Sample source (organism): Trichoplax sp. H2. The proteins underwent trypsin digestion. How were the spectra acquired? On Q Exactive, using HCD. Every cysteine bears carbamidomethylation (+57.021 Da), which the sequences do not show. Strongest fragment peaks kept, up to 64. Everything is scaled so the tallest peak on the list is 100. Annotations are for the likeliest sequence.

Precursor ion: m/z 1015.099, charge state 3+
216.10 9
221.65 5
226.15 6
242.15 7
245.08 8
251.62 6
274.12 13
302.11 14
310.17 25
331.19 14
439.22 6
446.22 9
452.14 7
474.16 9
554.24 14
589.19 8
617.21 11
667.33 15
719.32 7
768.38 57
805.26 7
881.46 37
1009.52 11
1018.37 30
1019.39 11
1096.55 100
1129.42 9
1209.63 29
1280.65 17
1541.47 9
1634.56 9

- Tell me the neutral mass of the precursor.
  Result 3042.275 Da; calc: (m/z − 1.00728) × 3.

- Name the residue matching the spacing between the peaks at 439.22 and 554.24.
  That is a gap of 115.02, so it matches aspartate (D) (residue mass 115.03).

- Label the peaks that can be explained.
    310.17 y2
  439.22 y3
  554.24 y4
  667.33 y5
  768.38 y6
  881.46 y7
  1009.52 y8
  1096.55 y9
  1209.63 y10
  1280.65 y11
  302.11 b2
  474.16 b4
  589.19 b5
  805.26 b7
  1018.37 b9
  1634.56 b14
  274.12 a2
  216.10 int(SQ)
  245.08 int(ED)

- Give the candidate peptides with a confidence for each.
  DWGDDSENVEDDQEEAISQLTLDEYK (very high, 99%)

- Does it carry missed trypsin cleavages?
  Zero missed sites.

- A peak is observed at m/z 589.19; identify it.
  That peak, m/z 589.19, is b5: the first 5 residues (DWGDD), charge 1+.